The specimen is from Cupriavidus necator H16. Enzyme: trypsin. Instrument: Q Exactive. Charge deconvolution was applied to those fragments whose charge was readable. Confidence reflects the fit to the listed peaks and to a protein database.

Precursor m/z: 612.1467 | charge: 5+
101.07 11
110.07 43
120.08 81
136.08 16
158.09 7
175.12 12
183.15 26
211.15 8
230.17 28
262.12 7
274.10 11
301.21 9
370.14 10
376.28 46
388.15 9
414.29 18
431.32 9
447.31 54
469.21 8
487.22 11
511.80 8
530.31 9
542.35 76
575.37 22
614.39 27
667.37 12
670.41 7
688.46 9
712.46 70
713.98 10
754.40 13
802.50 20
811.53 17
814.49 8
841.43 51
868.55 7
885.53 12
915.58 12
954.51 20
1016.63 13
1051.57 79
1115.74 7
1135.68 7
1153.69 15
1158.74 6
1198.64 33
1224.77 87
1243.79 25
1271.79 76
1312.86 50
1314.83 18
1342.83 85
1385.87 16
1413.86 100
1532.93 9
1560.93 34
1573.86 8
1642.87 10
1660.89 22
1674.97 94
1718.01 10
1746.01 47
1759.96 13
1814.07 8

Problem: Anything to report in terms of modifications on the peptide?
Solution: Yes, the peptide has a TMT 6/10/11-plex tag on the N-terminus and a TMT 6/10/11-plex tag on K26.

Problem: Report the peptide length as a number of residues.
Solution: It contains 26 residues.

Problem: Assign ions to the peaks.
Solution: b3 = 542.35, b5 = 712.46, y2 = 447.31, y1 = 376.28, imm(H) = 110.07, cleaved tag = 230.17, y13 = 1660.89, y3 = 575.37, y5 = 802.50, b2 = 414.29, b6 = 811.53, imm(Y) = 136.08, y8 = 1153.69, y14 = 1759.96, y7 = 1016.63, y6 = 915.58, imm(Q) = 101.07, int(SAD) = 274.10, y13-H2O = 1642.87, b1 = 301.21, y4 = 688.46, y12 = 1573.86, b7 = 868.55, y8-H2O = 1135.68

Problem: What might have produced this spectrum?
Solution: (tmt)-ALQAVVGGSADVVSGAYEHTINLQAK(tmt) - high

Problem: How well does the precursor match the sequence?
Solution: The computed m/z is 612.1414; the error is therefore +8.6 ppm.